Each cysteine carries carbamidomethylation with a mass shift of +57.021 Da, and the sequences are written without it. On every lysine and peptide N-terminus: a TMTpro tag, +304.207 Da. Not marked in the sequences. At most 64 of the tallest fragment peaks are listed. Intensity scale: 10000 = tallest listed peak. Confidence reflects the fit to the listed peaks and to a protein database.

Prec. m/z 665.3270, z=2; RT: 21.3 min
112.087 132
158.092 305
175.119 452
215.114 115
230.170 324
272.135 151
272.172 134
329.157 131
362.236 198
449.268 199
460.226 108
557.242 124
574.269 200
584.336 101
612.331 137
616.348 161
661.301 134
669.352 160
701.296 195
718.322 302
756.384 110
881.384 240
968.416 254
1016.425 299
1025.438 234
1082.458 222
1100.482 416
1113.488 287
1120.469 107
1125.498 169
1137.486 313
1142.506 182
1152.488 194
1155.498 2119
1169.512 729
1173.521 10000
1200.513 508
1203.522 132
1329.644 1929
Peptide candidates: {"GSYGSGGGGGGGR": "99%"}
Molecular formula: C47[13C]7H85N17[15N]2O20 | Theoretical neutral mass: 1328.6394 Da | Precursor error: +0.0 ppm | Share of listed intensity explained: 26% | Backbone bonds with an ion: 7 of 12 | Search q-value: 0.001 | Protein: Keratin, type II cytoskeletal 1 (KRT1, P04264) | Protein positions: 537-549 | Precursor neutral mass: 1328.639 Da
Fragment ions:
175.12  y1
460.23  y6
574.27  y8
661.30  y9
718.32  y10
881.38  y11
968.42  y12
362.24  b1
449.27  b2
612.33  b3
669.35  b4
756.38  b5
158.09  y1-NH3
215.11  y2-NH3
272.14  y3-NH3
329.16  y4-NH3
557.24  y8-NH3
701.30  y10-NH3
584.34  a3
1329.64  precursor
112.09  imm R-NH3

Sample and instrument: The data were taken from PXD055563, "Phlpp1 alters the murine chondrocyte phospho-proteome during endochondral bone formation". The biological source of the sample is Mus musculus. Enzyme used for proteolysis: trypsin. The instrument used was Orbitrap Fusion Lumos.